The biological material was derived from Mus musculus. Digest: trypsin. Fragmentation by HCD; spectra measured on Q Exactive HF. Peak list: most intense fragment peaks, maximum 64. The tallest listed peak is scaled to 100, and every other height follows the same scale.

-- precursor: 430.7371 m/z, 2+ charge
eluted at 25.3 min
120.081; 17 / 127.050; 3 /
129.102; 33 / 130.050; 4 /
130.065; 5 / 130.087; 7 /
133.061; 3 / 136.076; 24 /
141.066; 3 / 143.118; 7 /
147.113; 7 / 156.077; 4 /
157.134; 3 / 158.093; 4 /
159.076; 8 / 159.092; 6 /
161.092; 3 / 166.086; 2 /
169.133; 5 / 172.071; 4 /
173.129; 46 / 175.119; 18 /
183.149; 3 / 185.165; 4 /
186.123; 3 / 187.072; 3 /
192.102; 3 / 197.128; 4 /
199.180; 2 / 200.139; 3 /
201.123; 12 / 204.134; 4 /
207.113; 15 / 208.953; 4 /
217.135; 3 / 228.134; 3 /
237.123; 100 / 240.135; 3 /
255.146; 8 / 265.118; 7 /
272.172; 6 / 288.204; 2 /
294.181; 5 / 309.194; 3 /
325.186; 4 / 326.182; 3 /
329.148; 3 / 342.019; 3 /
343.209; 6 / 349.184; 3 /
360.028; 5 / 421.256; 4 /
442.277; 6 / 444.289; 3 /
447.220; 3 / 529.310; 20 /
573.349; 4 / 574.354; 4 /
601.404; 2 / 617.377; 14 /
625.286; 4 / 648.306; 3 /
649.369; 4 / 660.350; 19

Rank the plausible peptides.
SLMSVAPR
Confidence: 0.99

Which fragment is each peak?
y1-NH3 158.093; a2 173.129; y1 175.119; b2 201.123; y2-NH3 255.146; y2 272.172; y3-NH3 326.182; y3 343.209; y4 442.277; y5 529.310; y6 660.350